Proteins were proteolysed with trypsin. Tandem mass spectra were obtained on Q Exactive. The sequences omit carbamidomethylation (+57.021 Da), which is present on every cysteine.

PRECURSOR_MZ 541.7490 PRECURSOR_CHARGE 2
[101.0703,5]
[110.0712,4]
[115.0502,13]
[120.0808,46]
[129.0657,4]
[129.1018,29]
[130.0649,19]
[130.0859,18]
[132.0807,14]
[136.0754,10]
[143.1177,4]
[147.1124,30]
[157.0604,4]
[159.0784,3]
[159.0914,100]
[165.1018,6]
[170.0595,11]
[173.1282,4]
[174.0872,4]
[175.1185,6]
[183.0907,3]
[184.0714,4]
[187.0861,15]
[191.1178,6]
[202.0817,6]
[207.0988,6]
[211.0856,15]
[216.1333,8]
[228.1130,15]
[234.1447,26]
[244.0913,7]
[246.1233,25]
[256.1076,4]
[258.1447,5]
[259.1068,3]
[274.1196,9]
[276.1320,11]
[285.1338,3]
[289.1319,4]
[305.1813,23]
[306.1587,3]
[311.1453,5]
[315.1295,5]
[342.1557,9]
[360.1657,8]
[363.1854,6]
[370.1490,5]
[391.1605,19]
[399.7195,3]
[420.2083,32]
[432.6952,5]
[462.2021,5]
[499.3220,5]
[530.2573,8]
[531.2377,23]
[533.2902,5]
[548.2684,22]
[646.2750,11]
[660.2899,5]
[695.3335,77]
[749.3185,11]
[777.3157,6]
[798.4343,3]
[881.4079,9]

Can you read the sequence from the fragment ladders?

The precursor has m/z 541.7490 and charge 2+, which gives a neutral mass of 1081.483 Da.

With water plus a proton (19.018) as the starting point, the y ladder from the C-terminus reads:
y1 147.1124: +128.0946 = K
y2 234.1447: +87.0323 = S
y3 305.1813: +71.0366 = A
y4 420.2083: +115.0270 = D
y5 548.2684: +128.0601 = Q
y6 695.3335: +147.0651 = F
y7 881.4079: +186.0744 = W
From the end of the y ladder to the whole peptide (MH+): 201.08 = a gap that fits N + S (order open)

Beginning at a proton (1.007), read the b ions from the N-terminus:
b(n) 115.0502: +114.0429 = perhaps N, or G + G
b(n) 202.0817: +87.0315 = S

So far the sequence reads [gap 114.0429]SWFQDASK, with masses in place of the unread parts.

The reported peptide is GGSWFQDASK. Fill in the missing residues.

GG weighs 114.043, for the gap of 114.0429.
The peptide's calculated mass is 1081.483 Da.

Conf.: 0.99
Explained peaks:
- 101.07: imm. Q
- 115.05: b2
- 120.08: imm. F
- 129.10: y1-H2O
- 130.09: y1-NH3
- 147.11: y1
- 159.09: imm. W
- 174.09: a3
- 184.07: b3-H2O
- 202.08: b3
- 216.13: y2-H2O
- 234.14: y2
- 244.09: QD internal
- 246.12: SW-CO internal
- 256.11: SW-H2O internal
- 274.12: SW internal
- 276.13: FQ internal
- 305.18: y3
- 315.13: QDA internal
- 370.15: b4-H2O
- 391.16: FQD internal
- 420.21: y4
- 432.70: y7-NH3++
- 530.26: y5-H2O
- 531.24: y5-NH3
- 548.27: y5
- 695.33: y6
- 881.41: y7
Probable second peptide in the scan: RSSEEGMISIGISEK, 3+, precursor 541.61. Ions: y3 363.19, y5 533.29, b6 646.28, b7 777.32